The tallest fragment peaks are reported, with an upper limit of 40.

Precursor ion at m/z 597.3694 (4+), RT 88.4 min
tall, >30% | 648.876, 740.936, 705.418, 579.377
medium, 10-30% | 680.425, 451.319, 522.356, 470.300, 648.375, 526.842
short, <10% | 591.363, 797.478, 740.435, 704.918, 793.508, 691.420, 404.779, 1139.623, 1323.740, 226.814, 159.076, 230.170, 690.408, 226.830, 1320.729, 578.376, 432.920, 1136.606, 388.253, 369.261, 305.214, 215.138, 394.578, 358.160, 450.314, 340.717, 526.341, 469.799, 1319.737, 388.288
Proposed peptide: (tmtpro)-K(tmtpro)AMLEDIAILTGAK(tmtpro) - 99%
PTMs: a TMTpro tag on the N-terminus, a TMTpro tag on K1 and a TMTpro tag on K14 | Intensity explained: 87% | Source protein: Chaperonin GroEL (groEL, Q6MRI1) | Location: 285-298
Peak labels: 451.319 y1, 522.356 y2, 579.377 y3, 680.425 y4, 340.717 y4^2, 793.508 y5, 369.261 b1^2, 404.779 b2^2, 470.300 b3^2, 526.842 b4^2, 591.363 b5^2, 648.876 b6^2, 705.418 b7^2, 740.936 b8^2, 797.478 b9^2, 388.253 y5-H2O^2, 159.076 internal TG, 215.138 internal LT, 358.160 internal LED, 305.214 cleaved tag

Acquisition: Source species: Bdellovibrio bacteriovorus HD100. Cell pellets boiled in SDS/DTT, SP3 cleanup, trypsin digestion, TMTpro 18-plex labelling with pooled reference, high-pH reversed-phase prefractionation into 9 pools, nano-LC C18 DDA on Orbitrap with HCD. Sample details: strain: HD100 and K-12 MG1655; material: cell pellet; genotype: wild type; medium: Ca/HEPES buffer. Cleaved with trypsin. Mass spectrometer used: Orbitrap Fusion Lumos.